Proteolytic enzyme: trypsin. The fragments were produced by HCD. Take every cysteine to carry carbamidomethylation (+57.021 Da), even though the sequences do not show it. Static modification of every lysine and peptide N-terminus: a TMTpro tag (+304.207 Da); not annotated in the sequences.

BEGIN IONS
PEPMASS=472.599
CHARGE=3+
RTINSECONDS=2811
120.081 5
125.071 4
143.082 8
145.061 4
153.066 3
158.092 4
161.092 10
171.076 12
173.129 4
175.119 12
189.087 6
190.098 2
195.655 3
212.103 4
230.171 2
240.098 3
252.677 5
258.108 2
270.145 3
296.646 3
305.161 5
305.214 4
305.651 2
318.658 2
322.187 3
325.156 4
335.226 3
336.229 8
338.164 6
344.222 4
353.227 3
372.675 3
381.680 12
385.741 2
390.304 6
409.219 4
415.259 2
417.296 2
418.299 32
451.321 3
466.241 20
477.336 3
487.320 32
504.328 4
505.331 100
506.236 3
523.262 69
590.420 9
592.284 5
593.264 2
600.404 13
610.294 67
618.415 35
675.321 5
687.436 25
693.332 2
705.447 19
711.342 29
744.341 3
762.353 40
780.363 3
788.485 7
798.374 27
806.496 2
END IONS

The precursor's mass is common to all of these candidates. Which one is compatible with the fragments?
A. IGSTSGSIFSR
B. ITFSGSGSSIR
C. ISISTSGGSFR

C; ISISTSGGSFR. A count of matched b and y ions gives 3 for A, 2 for B and 14 for C.

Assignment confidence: confident, 99%
Peak labels: 120.081 -> imm(F) | 145.061 -> SG internal | 158.092 -> y1-NH3 | 161.092 -> ST-CO internal | 171.076 -> ST-H2O internal | 175.119 -> y1 | 189.087 -> ST internal | 296.646 -> y6-H2O^2+ | 305.161 -> y2-NH3 | 305.214 -> cleaved tag | 305.651 -> y6^2+ | 322.187 -> y2 | 390.304 -> a1 | 409.219 -> y3 | 418.299 -> b1 | 466.241 -> y4 | 477.336 -> a2 | 487.320 -> b2-H2O | 505.331 -> b2 | 506.236 -> y5-NH3 | 523.262 -> y5 | 590.420 -> a3 | 592.284 -> y6-H2O | 593.264 -> y6-NH3 | 600.404 -> b3-H2O | 610.294 -> y6 | 618.415 -> b3 | 687.436 -> b4-H2O | 693.332 -> y7-H2O | 705.447 -> b4 | 711.342 -> y7 | 780.363 -> y8-H2O | 788.485 -> b5-H2O | 798.374 -> y8 | 806.496 -> b5